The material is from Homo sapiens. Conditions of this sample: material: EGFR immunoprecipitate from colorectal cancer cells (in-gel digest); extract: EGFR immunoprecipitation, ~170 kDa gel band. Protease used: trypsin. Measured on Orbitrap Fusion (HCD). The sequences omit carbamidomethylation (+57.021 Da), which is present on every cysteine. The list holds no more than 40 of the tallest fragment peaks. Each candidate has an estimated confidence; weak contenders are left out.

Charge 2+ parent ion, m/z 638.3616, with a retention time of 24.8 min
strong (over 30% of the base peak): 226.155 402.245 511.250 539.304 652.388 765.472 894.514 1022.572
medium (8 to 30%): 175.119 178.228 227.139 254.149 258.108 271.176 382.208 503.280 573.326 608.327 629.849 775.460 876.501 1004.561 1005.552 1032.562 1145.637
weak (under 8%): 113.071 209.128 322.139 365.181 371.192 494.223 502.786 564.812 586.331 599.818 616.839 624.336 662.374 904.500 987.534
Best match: [Delta:H(2)C(2)]-NLQEILHGAVR
P(correct): 65%
Neutral mass: 1274.709 Da
Peak annotations: y1 175.119, y4 402.245, y5 539.304, y6 652.388, y7 765.472, y8 894.514, y9 1022.572, b2 254.149, b3 382.208, b4 511.250, b5 624.336, y8-H2O 876.501, y9-H2O 1004.561, y9-NH3 1005.552, y9-H2O++ 502.786, y9-NH3++ 503.280, b3-NH3 365.181, b4-NH3 494.223, a1 113.071, a2 226.155, parent-NH3++ 629.849, int. QE 258.108, int. LQE 371.192